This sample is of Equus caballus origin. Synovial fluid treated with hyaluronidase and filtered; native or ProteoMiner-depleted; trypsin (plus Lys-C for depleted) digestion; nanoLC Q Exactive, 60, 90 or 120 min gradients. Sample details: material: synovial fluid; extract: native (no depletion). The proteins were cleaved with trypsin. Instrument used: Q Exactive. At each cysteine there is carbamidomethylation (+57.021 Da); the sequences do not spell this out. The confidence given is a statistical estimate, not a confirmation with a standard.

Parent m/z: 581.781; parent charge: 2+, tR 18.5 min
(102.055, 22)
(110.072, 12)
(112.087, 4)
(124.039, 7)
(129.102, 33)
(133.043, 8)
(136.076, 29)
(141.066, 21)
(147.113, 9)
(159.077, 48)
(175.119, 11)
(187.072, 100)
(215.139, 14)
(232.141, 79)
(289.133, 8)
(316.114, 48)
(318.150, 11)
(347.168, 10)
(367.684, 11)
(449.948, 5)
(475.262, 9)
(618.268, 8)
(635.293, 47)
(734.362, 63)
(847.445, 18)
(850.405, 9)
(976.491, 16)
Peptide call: GEEIVCKDGR
Confidence: near certain, 99%
Other possibilities: -
Molecular formula: C46H79N15O18S
Cleavages seen: 8 of 9
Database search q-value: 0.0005
Observed mass: 1161.547 Da
Residues the ladder does not order: G1-E2
Peak assignments:
- 102.055: E immonium
- 112.087: R-NH3 immonium
- 133.043: C(cam) immonium
- 159.077: a2
- 175.119: y1
- 187.072: b2
- 232.141: y2
- 289.133: int(CK)
- 316.114: b3
- 318.150: y5++
- 347.168: y3
- 367.684: y6++
- 475.262: y4
- 618.268: y5-NH3
- 635.293: y5
- 734.362: y6
- 847.445: y7
- 976.491: y8